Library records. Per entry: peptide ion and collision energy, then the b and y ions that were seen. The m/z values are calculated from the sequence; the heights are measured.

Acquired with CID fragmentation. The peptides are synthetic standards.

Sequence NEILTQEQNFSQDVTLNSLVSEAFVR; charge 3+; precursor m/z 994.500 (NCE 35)
311.17 <1> <y5^2+>
354.69 <6> <y6^2+>
357.18 <15> <b3>
404.22 <1> <y7^2+>
421.26 <26> <y3>
470.26 <23> <b4>
492.29 <22> <y4>
504.28 <4> <y9^2+>
561.30 <4> <y10^2+>
571.31 <22> <b5>
621.34 <34> <y5>
668.37 <8> <y12^2+>
699.37 <20> <b6>
708.37 <100> <y6>
775.41 <11> <y14^2+>
807.44 <96> <y7>
828.41 <21> <b7>
839.44 <25> <y15^2+>
882.96 <25> <y16^2+>
920.52 <42> <y8>
956.47 <51> <b8>
956.49 <51> <y17^2+>
1007.55 <24> <y9>
1013.52 <21> <y18^2+>
1070.51 <26> <b9>
1077.54 <19> <y19^2+>
1121.59 <39> <y10>
1142.07 <15> <y20^2+>
1206.10 <31> <y21^2+>
1217.58 <53> <b10>
1234.68 <25> <y11>
1256.62 <47> <y22^2+>
1304.61 <24> <b11>
1313.16 <10> <y23^2+>
1335.73 <26> <y12>
1432.67 <17> <b12>
1434.80 <4> <y13>
1547.70 <5> <b13>
1549.82 <6> <y14>
1646.77 <18> <b14>
1677.88 <4> <y15>
1747.81 <6> <b15>
1764.91 <1> <y16>
1860.90 <13> <b16>

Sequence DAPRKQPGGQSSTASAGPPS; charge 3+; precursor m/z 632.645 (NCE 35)
187.07 <1> <b2>
203.10 <18> <y2>
220.62 <1> <b4^2+>
284.12 <1> <b3>
284.66 <1> <b5^2+>
300.16 <85> <y3>
348.69 <1> <b6^2+>
357.18 <30> <y4>
397.22 <1> <b7^2+>
425.73 <1> <b8^2+>
428.21 <13> <y5>
440.23 <2> <b4>
454.24 <1> <b9^2+>
515.25 <7> <y6>
518.27 <3> <b10^2+>
561.79 <3> <b11^2+>
568.32 <2> <b5>
586.28 <5> <y7>
605.30 <4> <b12^2+>
655.83 <6> <b13^2+>
687.33 <2> <y8>
691.34 <20> <b14^2+>
696.38 <3> <b6>
734.86 <34> <b15^2+>
770.38 <100> <b16^2+>
774.36 <2> <y9>
793.43 <1> <b7>
798.89 <8> <b17^2+>
847.42 <61> <b18^2+>
855.43 <2> <y18^2+>
861.39 <1> <y10>
890.95 <1> <y19^2+>
895.94 <1> <b19^2+>
907.47 <1> <b9>
989.45 <1> <y11>
1035.53 <1> <b10>
1046.47 <1> <y12>
1103.50 <1> <y13>
1122.57 <1> <b11>
1200.55 <1> <y14>
1209.60 <1> <b12>
1381.68 <1> <b14>
1456.70 <1> <y16>

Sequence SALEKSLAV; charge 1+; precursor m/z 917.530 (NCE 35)
272.16 <2> <b3>
302.21 <1> <y3>
389.24 <1> <y4>
401.20 <13> <b4>
517.33 <8> <y5>
529.30 <18> <b5>
616.33 <21> <b6>
646.38 <5> <y6>
729.41 <53> <b7>
759.46 <4> <y7>
800.45 <100> <b8>
830.50 <1> <y8>

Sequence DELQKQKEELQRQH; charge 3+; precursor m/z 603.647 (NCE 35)
220.62 <1> <y3^2+>
245.08 <33> <b2>
284.65 <2> <y4^2+>
341.19 <9> <y5^2+>
358.16 <11> <b3>
405.71 <10> <y6^2+>
435.74 <2> <b7^2+>
440.24 <17> <y3>
470.24 <9> <y7^2+>
486.22 <6> <b4>
500.26 <13> <b8^2+>
534.28 <13> <y8^2+>
568.30 <45> <y4>
598.31 <1> <y9^2+>
614.31 <2> <b5>
621.32 <5> <b10^2+>
662.36 <47> <y10^2+>
681.38 <28> <y5>
685.35 <3> <b11^2+>
726.39 <24> <y11^2+>
742.37 <11> <b6>
763.40 <19> <b12^2+>
782.93 <41> <y12^2+>
810.42 <26> <y6>
827.43 <100> <b13^2+>
847.45 <1> <y13^2+>
870.47 <5> <b7>
939.46 <11> <y7>
999.51 <3> <b8>
1067.56 <2> <y8>
1128.55 <3> <b9>
1195.62 <1> <y9>
1241.64 <1> <b10>
1323.71 <1> <y10>
1369.70 <1> <b11>

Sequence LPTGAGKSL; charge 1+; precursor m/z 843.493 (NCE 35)
312.19 <1> <b3>
347.23 <2> <y3>
369.21 <3> <b4>
404.25 <7> <y4>
440.25 <13> <b5>
475.29 <2> <y5>
497.27 <13> <b6>
532.31 <22> <y6>
625.37 <100> <b7>
633.36 <17> <y7>
712.40 <22> <b8>
730.41 <27> <y8>

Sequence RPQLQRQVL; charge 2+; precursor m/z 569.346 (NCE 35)
231.17 <5> <y2>
254.16 <23> <b2>
258.17 <1> <y4^2+>
312.18 <3> <b5^2+>
322.20 <4> <y5^2+>
359.23 <4> <y3>
382.22 <17> <b3>
390.24 <100> <b6^2+>
454.26 <92> <b7^2+>
491.30 <24> <y8^2+>
495.30 <79> <b4>
503.80 <70> <b8^2+>
515.33 <7> <y4>
623.36 <43> <b5>
643.39 <10> <y5>
756.47 <18> <y6>
779.46 <19> <b6>
884.53 <14> <y7>
907.52 <1> <b7>
981.58 <74> <y8>
1006.59 <1> <b8>